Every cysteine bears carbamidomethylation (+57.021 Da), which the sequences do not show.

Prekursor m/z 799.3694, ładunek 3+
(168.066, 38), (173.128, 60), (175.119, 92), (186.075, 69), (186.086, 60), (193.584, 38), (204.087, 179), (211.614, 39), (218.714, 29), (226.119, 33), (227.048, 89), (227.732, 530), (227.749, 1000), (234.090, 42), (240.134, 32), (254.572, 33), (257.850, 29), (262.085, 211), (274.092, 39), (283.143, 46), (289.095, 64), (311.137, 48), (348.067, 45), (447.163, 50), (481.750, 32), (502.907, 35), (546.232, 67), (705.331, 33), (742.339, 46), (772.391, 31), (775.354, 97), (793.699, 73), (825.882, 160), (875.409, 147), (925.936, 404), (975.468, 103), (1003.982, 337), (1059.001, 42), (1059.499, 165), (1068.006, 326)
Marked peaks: [(175.119, "y1"), (775.354, "y13^2+"), (825.882, "y14^2+"), (875.409, "y15^2+"), (925.936, "y16^2+"), (975.468, "y17^2+"), (1003.982, "y18^2+"), (1068.006, "y19^2+"), (262.085, "b2"), (447.163, "b4"), (546.232, "b5"), (772.391, "y6-NH3"), (1059.499, "y9-NH3"), (1059.001, "y19-H2O^2+"), (234.090, "a2"), (793.699, "parent-NH3^3+"), (186.086, "QG internal"), (289.095, "CQ internal")]
Shortlist:
1. TCQGVTVTGQQCEGTSEEIRR - 90%
Precursor mass error: +0.3 ppm
Share of listed intensity explained: 50%
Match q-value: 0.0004
Order taken from the database: T1-C2, G9-R20

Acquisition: The proteins were cleaved with trypsin. Spectra were acquired by HCD fragmentation.